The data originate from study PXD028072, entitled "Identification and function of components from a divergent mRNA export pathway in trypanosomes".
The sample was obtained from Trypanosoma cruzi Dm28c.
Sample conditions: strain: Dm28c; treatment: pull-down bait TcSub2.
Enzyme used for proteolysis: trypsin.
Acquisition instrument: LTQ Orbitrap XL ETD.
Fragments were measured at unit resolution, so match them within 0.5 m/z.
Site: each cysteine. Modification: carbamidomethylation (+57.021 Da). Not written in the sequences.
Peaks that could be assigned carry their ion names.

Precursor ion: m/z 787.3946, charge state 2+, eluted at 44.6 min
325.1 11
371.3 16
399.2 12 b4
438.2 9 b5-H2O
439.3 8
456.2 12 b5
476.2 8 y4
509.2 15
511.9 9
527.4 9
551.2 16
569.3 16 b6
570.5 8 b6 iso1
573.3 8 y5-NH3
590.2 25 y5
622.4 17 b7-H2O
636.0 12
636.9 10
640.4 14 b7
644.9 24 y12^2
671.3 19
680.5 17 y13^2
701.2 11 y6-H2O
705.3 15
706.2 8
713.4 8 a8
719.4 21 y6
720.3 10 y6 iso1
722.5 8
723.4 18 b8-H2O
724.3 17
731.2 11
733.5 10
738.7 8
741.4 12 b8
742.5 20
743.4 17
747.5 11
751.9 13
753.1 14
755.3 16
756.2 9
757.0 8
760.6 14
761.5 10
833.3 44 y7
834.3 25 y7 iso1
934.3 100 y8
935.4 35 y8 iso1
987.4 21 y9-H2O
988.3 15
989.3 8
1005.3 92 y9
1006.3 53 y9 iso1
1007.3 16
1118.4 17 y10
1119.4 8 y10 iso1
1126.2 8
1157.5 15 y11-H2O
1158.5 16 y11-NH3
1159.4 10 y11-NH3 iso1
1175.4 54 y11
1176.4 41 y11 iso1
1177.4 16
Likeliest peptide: LTAIGLATNENGES(+27.99)R (fairly high, 85%)
Formula: C64H108N20O26; Theoretical neutral mass: 1572.7744 Da; Precursor mass error: +0.2 ppm; Explained intensity: 66%; Backbone bonds with an ion: 10 of 14; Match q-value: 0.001; Source protein: Polyadenylate-binding protein (TCDM_00069, V5DUJ1); Protein positions: 122-136